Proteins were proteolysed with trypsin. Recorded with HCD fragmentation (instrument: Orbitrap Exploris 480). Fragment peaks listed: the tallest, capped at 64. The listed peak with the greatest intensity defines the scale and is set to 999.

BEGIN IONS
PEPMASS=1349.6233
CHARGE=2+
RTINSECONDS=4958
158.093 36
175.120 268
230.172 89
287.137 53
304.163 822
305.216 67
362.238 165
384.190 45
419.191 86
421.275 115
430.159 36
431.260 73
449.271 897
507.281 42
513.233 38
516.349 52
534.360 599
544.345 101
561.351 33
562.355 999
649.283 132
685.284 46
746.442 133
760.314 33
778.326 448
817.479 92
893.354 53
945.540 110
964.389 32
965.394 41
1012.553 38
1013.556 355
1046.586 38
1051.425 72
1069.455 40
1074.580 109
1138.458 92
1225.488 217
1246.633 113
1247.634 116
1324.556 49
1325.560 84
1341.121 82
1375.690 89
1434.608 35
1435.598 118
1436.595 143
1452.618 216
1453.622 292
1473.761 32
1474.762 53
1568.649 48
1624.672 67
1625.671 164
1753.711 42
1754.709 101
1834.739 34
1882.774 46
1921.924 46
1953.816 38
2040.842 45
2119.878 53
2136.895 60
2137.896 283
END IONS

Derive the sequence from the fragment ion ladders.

The neutral mass of the precursor (m/z 1349.6233, 2+) is 2697.232 Da.

Here is the y series, read from the C-terminus and starting from water plus a proton (19.018):
y1 175.120: +156.102 = R
y2 304.163: +129.043 = E
y3 419.191: +115.028 = D
y5 649.283: +230.092 = possibly E + T, or M + V
y6 778.326: +129.043 = E
y7 893.354: +115.028 = D
y8 964.389: +71.035 = A
y9 1051.425: +87.036 = S
y10 1138.458: +87.033 = S
y11 1225.488: +87.030 = S
y12 1324.556: +99.068 = V
y13 1452.618: +128.062 = Q
y15 1624.672: +172.054 = possibly D + G
y16 1753.711: +129.039 = E
y? 2136.895: +383.184 = a gap that this step does not resolve
From the last y ion up to MH+: 561.34 = possibly R + T, after taking off the terminal +304.21

Reading the b ions from the N-terminus, with a proton (1.007) as the start:
b1 362.238: +361.231 = G with the terminal +304.21
b2 449.271: +87.033 = S
b3 562.355: +113.084 = L/I
b5 746.442: +184.087 = possibly P + S
b6 817.479: +71.037 = A
b7 945.540: +128.061 = Q
b8 1074.580: +129.040 = E
b10 1246.633: +172.053 = possibly D + G
b12 1473.761: +227.128 = possibly A + R, or L/I + N, or Q + V

Sequence with mass gaps: [TMTpro]-GSL[184.087]AQE[172.053]QVSSSADE[230.092]DER. Read L as L or I.

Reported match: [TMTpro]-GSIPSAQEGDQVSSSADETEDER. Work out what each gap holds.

184.087 = PS (calculated 184.085)
172.053 = GD (calculated 172.048)
230.092 = TE (calculated 230.090)
The peptide's calculated mass is 2697.217 Da.

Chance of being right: 99%
Peak annotations:
175.120  y(1)
304.163  y(2)
419.191  y(3)
649.283  y(5)
778.326  y(6)
893.354  y(7)
964.389  y(8)
1051.425  y(9)
1138.458  y(10)
1225.488  y(11)
1324.556  y(12)
1452.618  y(13)
1624.672  y(15)
1753.711  y(16)
2136.895  y(20)
362.238  b(1)
449.271  b(2)
562.355  b(3)
746.442  b(5)
817.479  b(6)
945.540  b(7)
1074.580  b(8)
1246.633  b(10)
1473.761  b(12)
158.093  y(1)-NH3
287.137  y(2)-NH3
760.314  y(6)-H2O
1434.608  y(13)-H2O
1435.598  y(13)-NH3
2119.878  y(20)-NH3
431.260  b(2)-H2O
544.345  b(3)-H2O
421.275  a(2)
534.360  a(3)
1046.586  a(8)
1341.121  precursor-NH3 2+
384.190  internal PSAQ
430.159  internal QEGD
513.233  internal PSAQE
305.216  tag ion
1247.634  b(10) iso1
1436.595  y(13)-NH3 iso1
1453.622  y(13) iso1
1474.762  b(12) iso1